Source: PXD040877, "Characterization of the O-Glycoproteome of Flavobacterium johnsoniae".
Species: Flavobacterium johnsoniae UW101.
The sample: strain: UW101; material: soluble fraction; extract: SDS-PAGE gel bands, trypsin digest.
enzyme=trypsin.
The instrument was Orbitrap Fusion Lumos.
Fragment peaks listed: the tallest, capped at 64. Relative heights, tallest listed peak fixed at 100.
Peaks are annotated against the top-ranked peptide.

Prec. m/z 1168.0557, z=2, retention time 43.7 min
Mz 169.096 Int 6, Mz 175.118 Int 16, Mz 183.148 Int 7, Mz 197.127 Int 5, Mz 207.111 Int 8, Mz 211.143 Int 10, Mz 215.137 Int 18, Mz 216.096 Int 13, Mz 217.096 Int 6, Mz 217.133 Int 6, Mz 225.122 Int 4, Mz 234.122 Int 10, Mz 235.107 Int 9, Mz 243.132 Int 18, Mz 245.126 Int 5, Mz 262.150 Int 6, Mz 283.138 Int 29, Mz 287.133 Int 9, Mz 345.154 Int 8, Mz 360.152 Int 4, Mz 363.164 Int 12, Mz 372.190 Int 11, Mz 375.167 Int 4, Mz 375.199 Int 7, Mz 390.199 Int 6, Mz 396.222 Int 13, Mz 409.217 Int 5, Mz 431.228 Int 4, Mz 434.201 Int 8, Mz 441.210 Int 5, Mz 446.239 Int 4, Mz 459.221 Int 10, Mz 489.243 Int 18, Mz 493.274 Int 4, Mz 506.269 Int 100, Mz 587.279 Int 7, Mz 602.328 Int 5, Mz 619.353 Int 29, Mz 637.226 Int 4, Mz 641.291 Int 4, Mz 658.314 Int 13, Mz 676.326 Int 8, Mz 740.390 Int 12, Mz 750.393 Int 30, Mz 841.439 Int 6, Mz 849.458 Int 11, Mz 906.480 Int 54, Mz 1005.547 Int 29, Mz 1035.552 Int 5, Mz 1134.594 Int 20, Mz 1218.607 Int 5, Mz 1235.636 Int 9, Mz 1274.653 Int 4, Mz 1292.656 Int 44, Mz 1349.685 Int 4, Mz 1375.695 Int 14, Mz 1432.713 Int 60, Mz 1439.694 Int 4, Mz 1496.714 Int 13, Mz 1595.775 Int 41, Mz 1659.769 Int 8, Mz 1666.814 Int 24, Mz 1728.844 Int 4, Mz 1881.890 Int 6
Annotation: [(175.118, "y1+"), (262.150, "y2+"), (409.217, "y3+"), (506.269, "y4+"), (619.353, "y5+"), (750.393, "y6+"), (849.458, "y7+"), (906.480, "y8+"), (1005.547, "y9+"), (1134.594, "y10+"), (1235.636, "y11+"), (1292.656, "y12+"), (1439.694, "y13+"), (1496.714, "y14+"), (1659.769, "y15+"), (243.132, "b2+"), (390.199, "b3+"), (676.326, "b6+"), (245.126, "y2-NH3+"), (489.243, "y4-NH3+"), (602.328, "y5-NH3+"), (1218.607, "y11-NH3+"), (1274.653, "y12-H2O+"), (1375.695, "y13-CH4SO+"), (1432.713, "y14-CH4SO+"), (1595.775, "y15-CH4SO+"), (1666.814, "y16-CH4SO+"), (225.122, "b2-H2O+"), (372.190, "b3-H2O+"), (459.221, "b4-H2O+"), (587.279, "b5-H2O+"), (658.314, "b6-H2O+"), (215.137, "a2+"), (183.148, "int(LP-CO)"), (207.111, "int(FS-CO)"), (211.143, "int(LP)"), (216.096, "int(SQ)"), (217.096, "int(FS-H2O)"), (235.107, "int(FS)"), (287.133, "int(SQA)"), (345.154, "int(FSQ-H2O)"), (363.164, "int(FSQ)"), (434.201, "int(FSQA)")]
Best hit: EIFSQAYGM(+15.99)GTEVGVMLPFSR [firm, 99%]
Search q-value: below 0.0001 | Species: Flavobacterium johnsoniae | Measured neutral mass: 2334.097 Da | Order not shown by the fragments: E1-I2, S4-A6